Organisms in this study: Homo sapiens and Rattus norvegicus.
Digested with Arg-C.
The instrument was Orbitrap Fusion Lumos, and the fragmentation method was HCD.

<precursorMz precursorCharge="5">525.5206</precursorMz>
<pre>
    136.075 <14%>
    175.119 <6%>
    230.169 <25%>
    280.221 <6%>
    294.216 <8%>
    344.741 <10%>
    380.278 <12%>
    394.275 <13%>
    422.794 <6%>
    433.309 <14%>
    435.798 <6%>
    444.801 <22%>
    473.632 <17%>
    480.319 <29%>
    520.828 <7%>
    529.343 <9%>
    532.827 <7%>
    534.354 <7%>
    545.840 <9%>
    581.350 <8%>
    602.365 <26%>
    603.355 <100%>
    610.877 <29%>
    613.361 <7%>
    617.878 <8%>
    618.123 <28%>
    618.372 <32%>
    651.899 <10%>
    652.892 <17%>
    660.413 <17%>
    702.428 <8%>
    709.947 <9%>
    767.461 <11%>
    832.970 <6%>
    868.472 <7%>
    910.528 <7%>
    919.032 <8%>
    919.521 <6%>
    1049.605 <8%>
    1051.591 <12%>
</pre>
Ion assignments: y1 (175.119), y7++ (529.343), y8++ (610.877), y9++ (660.413), y10++ (709.947), y10+++ (473.632), y11++ (767.461), y12++ (832.970), y14++ (919.032), b1++ (294.216), b2++ (344.741), b3++ (394.275), b4++ (444.801), b5++ (480.319), b6++ (545.840), b7++ (603.355), b8++ (652.892), b9++ (702.428), y7-NH3++ (520.828), y8-NH3++ (602.365), y9-NH3++ (651.899), b4-H2O++ (435.798), immonium Y (136.075), whole tag (230.169)
Peptide candidates:
#1 [+229.1629]-K[+229.1629]TVTAMDVVYALK[+229.1629]RQGR - high, 99%
Molecular formula: C108[13C]12H206N29[15N]3O30S | Monoisotopic mass: 2622.5612 Da | Explained intensity: 70% | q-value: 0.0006 | Neutral mass: 2622.567 Da